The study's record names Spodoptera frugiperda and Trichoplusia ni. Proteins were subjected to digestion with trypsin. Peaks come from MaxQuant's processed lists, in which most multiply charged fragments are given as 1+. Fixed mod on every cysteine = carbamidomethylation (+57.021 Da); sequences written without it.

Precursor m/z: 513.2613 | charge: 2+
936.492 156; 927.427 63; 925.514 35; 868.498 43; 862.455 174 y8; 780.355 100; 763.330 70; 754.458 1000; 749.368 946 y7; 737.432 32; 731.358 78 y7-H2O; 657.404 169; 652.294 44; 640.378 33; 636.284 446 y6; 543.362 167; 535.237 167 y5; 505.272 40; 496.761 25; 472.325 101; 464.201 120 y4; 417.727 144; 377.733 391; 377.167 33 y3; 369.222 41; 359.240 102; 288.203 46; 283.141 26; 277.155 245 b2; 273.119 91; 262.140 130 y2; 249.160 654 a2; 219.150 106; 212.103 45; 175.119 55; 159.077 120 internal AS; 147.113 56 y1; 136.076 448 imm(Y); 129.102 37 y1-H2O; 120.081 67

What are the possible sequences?
YLLTASDDK
Match confidence: firm, 99%

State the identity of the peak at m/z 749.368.
The m/z 749.368 peak is y7, meaning the last 7 residues (LTASDDK), charge 1+.

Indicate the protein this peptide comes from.
Lissencephaly-1 homolog (LOC118268889, A0A9R0D4A9, Spodoptera frugiperda), residues 353 to 361 (not unique: other genes encoding it, 3).

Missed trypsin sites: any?
No.

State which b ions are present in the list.
b2.